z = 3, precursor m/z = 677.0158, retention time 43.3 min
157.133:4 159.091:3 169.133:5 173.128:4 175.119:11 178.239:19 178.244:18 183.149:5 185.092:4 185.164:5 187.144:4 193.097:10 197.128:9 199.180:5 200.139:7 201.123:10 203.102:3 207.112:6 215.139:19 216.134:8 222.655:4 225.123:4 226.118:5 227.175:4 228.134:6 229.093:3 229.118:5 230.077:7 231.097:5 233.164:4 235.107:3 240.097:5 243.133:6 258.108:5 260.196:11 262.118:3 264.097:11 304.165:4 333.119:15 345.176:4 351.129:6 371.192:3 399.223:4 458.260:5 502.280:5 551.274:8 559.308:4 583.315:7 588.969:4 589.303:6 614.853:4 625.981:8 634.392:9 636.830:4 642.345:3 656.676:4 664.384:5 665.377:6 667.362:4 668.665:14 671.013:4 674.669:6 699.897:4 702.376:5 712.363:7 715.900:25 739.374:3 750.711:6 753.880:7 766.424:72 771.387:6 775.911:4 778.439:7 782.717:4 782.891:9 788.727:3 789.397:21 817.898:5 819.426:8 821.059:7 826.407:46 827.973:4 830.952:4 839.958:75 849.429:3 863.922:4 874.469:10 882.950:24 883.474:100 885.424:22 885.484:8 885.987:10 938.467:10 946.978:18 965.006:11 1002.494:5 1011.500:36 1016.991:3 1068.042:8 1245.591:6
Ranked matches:
#1 [Carbamyl]-GYSFTTTAEREIVRDIK	likely
Neutral mass: 2028.026 Da
Fragment matches: 260.20: y2, 264.10: b2, 333.12: b3-H2O, 351.13: b3, 614.85: y10++, 665.38: y11++, 671.01: precursor-H2O+++, 715.90: y12++, 766.42: y13++, 830.95: y14-H2O++, 839.96: y14++, 874.47: y15-H2O++, 883.47: y15++, 885.42: b15++, 965.01: y16++

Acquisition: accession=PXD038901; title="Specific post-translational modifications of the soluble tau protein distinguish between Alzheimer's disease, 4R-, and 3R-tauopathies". The biological material was derived from Homo sapiens. Sample conditions: material: post mortem brain cortex. Proteins were cut into peptides with trypsin. Fragmentation: HCD; instrument: Orbitrap Fusion Lumos.